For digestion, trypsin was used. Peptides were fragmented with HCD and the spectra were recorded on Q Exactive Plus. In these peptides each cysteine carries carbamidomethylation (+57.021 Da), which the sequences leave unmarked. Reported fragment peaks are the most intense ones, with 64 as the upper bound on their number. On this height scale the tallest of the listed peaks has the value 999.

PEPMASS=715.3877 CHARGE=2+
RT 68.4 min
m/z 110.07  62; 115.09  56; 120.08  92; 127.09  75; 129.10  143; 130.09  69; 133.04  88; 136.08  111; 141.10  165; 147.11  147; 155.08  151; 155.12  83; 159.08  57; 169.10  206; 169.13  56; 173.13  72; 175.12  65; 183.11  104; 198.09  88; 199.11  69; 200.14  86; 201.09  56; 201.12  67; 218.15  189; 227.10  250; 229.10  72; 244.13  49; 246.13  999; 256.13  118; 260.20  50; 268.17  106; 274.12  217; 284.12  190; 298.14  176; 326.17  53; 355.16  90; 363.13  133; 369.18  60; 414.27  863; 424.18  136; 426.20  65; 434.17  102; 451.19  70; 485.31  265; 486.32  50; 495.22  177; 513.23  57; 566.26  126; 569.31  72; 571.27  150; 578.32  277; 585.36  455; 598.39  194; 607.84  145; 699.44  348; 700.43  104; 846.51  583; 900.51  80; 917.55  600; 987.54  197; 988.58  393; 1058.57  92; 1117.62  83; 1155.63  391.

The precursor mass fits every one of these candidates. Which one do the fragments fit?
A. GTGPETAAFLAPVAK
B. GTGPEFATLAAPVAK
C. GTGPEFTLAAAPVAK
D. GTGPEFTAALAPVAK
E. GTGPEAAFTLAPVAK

E, sequence GTGPEAAFTLAPVAK. Matching b and y ions: 9 for A, 8 for B, 8 for C, 9 for D and 13 for E.

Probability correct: 99%
Annotation: y1 (147.11), y2 (218.15), y4 (414.27), y5 (485.31), y6 (598.39), y7 (699.44), y8 (846.51), y9 (917.55), y10 (988.58), y11 (1117.62), y12++ (607.84), b2 (159.08), b6 (513.23), y1-H2O (129.10), y1-NH3 (130.09), y2-H2O (200.14), y2-NH3 (201.12), b3-H2O (198.09), b5-H2O (424.18), b6-H2O (495.22), b7-H2O (566.26), int(GP-CO) (127.09), int(AP-CO) (141.10), int(GP) (155.08), int(AP) (169.10), int(PE-CO) (199.11), int(EA) (201.09), int(PE) (227.10), int(TGP) (256.13), int(APV) (268.17), int(GPE) (284.12), int(PEA) (298.14), int(GPEA) (355.16), int(PEAA) (369.18), F immonium (120.08)